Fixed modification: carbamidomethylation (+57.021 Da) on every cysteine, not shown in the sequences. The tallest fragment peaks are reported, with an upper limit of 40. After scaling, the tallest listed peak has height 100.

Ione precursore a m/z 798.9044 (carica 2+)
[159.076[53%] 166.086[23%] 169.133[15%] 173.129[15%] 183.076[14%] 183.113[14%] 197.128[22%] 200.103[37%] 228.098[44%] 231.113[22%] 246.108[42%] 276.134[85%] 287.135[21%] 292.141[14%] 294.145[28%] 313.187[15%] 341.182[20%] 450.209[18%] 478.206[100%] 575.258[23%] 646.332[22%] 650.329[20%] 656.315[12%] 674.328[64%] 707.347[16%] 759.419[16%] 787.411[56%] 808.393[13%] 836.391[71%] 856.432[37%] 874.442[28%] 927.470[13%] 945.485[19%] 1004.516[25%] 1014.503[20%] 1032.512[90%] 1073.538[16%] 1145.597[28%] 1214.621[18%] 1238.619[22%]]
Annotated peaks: y1+ (166.086), y2+ (294.145), y12+ (1238.619), b2+ (159.076), b3+ (246.108), b7+ (650.329), b8+ (707.347), b9+ (836.391), b11+ (1032.512), b12+ (1145.597), y2-H2O+ (276.134), b3-H2O+ (228.098), b4-H2O+ (341.182), b11-H2O+ (1014.503), b13-H2O+ (1214.621), a9+ (808.393), a11+ (1004.516), int PV-CO (169.133), int PV (197.128), int AQ (200.103), int SAQ (287.135), int PGH (292.141), int PGHGE (478.206), int PGHGEP (575.258)
Peptide candidates: {"SASIPGHGEPVISAQF": 0.99}
Modified residues: none; Theoretical neutral mass: 1595.7944 Da; Error: -0.1 ppm; Share of listed intensity explained: 69%; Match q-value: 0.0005; Protein's organism: Caenorhabditis elegans; Measured neutral mass: 1595.794 Da; Order taken from the database: S1-A2, P5-H7, P10-V11, S13-A14

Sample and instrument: The sample under study is from Caenorhabditis elegans. Sample conditions: strain: syp-4::ha(ie29); gfp::cosa-1(meIs8); genotype: HA-tagged SYP-4, GFP-tagged COSA-1; material: meiotic nuclei from germline; time: young adult (48 hours after L1); medium: peptone-enriched nematode growth medium with E. coli OP50; treatment: bait: anti-HA antibody (SYP-4::HA); extract: anti-HA immunoprecipitation, in-gel digestion. Cleavage enzyme: chymotrypsin.